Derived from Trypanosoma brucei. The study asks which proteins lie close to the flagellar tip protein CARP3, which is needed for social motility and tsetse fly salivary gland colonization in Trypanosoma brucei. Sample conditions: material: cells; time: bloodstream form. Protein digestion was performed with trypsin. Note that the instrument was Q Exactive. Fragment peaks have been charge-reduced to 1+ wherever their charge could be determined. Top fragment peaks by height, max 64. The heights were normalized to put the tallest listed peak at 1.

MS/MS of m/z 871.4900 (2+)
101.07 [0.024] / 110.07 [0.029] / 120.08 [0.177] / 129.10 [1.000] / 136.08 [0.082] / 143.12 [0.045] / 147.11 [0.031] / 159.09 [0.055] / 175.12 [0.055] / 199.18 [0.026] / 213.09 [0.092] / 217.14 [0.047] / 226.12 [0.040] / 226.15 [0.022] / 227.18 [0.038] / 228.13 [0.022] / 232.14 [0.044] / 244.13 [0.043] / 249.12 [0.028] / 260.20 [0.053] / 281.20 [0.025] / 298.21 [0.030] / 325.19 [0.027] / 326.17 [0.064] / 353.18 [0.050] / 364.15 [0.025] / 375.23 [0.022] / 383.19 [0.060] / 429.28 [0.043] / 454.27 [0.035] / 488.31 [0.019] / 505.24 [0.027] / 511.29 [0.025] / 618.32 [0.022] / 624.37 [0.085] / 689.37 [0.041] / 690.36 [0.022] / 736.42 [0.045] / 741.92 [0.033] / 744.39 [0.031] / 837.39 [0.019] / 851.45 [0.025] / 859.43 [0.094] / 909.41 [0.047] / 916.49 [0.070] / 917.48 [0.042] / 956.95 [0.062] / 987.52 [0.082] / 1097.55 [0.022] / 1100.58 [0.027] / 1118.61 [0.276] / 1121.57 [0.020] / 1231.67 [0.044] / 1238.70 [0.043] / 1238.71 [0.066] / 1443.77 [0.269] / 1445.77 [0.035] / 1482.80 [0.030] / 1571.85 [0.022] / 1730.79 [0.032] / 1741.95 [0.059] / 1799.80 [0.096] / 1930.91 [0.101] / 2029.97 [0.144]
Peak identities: 260.20 y2 +KL, 375.23 y3 +D, 488.31 y4 +L, 736.42 y6 +TF, 851.45 y7 +D, 1118.61 y10 +PGL, 1231.67 y11 +I, 1443.77 y13 +PD, 1571.85 y14 +K, 511.29 b5, 624.37 b6 +I, 1482.80 b14, 1100.58 y10-H2O, 281.20 b3-H2O, 143.12 a2, 326.17 int PDI, 364.15 int DTF, 383.19 int DIPG, 454.27 int LKPD, 120.08 immonium F
First choice: GLKPDIPGLDTFLDKL, probability 99%
Molecular formula: C81H132N18O24
Calculated monoisotopic mass: 1740.9662 Da
Mass error: -0.4 ppm
Share of listed intensity explained: 31%
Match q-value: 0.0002